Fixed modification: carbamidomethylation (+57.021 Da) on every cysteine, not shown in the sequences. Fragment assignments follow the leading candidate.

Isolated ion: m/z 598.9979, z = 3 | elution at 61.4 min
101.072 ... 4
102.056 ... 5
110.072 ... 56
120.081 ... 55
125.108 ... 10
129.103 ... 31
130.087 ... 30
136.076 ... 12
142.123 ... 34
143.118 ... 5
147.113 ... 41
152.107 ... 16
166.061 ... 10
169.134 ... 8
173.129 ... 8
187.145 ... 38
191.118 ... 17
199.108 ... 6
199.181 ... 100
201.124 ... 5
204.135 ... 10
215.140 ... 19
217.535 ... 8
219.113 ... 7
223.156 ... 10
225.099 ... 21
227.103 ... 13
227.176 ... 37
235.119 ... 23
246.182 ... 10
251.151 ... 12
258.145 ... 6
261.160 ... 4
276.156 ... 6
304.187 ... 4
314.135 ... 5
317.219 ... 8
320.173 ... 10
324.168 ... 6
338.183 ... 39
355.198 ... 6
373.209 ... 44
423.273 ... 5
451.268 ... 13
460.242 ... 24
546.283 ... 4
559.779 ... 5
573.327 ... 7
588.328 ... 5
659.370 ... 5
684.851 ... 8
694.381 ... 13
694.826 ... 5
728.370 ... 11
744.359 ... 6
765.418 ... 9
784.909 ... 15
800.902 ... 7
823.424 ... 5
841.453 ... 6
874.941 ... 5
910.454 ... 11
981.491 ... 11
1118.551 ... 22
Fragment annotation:
mz,ion
199.181,a2+
110.072,immonium H
373.209,y3+
147.113,y1+
338.183,internal-LSH
227.176,b2+
129.103,y1-H2O+
130.087,y1-NH3+
460.242,y4+
1118.551,y10+
225.099,internal-SH
784.909,y14++
227.103,internal-PE
451.268,internal-LLSH
136.076,immonium Y
251.151,internal-HI
728.370,y13++
910.454,y8+
981.491,y9+
320.173,internal-LSH-H2O
223.156,internal-HI-CO
684.851,y12++
173.129,internal-LS-CO
573.327,y5+
199.108,internal-PE-CO
355.198,y3-H2O+
841.453,y15++
258.145,y2-H2O+
276.156,y2+
559.779,y10++
201.124,internal-LS
659.370,b12-H2O++
314.135,internal-SPE
102.056,immonium E
823.424,y7+
Best hit: LLLSHIHASSYISPEK [secure]
Mods: none
Elemental formula: C82H131N21O24
Bonds covered: 13 of 15
Neutral mass: 1793.972 Da
Order not shown by the fragments: H5-I6, S10-Y11

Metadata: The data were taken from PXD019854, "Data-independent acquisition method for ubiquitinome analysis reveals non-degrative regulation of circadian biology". The sample was obtained from Homo sapiens. Experimental condition: strain: U2OS; material: cells; treatment: MG132 (proteasome inhibitor); dose: 10 µM; time: 4 h; medium: DMEM with 10% fetal bovine serum; extract: diGly (K-ε-GG) antibody enrichment; fraction: pool P2. The peptides come from proteins digested with trypsin. Acquisition: HCD on Q Exactive.